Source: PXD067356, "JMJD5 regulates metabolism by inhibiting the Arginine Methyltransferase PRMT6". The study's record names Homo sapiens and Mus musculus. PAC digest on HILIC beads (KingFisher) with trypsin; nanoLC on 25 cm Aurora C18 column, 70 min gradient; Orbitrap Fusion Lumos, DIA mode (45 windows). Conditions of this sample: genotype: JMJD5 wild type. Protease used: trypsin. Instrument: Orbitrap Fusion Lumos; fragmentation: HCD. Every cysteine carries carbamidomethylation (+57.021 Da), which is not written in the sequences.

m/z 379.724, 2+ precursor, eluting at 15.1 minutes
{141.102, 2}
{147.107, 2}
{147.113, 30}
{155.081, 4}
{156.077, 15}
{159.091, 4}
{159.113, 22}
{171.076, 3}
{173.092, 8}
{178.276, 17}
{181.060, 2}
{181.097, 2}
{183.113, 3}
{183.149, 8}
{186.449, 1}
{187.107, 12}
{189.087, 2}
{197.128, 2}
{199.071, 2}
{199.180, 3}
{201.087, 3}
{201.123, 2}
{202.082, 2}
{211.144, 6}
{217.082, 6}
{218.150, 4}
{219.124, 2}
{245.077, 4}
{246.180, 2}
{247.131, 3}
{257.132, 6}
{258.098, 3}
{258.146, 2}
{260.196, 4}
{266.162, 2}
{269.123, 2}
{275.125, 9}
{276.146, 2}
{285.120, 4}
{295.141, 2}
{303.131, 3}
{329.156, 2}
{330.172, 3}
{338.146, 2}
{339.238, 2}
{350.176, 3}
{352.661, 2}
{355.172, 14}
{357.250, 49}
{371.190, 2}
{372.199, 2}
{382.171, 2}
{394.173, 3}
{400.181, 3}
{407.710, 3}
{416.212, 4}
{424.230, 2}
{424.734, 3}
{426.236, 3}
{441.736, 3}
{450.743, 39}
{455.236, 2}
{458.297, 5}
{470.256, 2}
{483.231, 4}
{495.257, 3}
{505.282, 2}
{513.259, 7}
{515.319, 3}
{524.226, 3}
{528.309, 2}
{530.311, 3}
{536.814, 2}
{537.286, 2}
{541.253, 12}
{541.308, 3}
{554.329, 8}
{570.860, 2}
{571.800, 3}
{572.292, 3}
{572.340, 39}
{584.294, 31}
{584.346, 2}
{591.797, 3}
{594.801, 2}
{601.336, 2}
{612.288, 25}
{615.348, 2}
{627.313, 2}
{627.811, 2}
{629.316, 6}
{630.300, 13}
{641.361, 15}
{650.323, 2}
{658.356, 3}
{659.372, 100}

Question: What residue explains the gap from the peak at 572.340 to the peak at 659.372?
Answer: Difference 87.032, in line with serine (S) (residue mass 87.032).

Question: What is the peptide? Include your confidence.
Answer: VSGGTPIK, probability 0.99

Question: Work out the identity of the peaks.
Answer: 147.113 = y(1), 260.196 = y(2), 357.250 = y(3), 458.297 = y(4), 515.319 = y(5), 572.340 = y(6), 659.372 = y(7), 187.107 = b(2), 339.238 = y(3)-H2O, 554.329 = y(6)-H2O, 641.361 = y(7)-H2O, 159.113 = a(2), 183.149 = int. PI-CO, 202.082 = int. SGG, 211.144 = int. PI, 303.131 = int. SGGT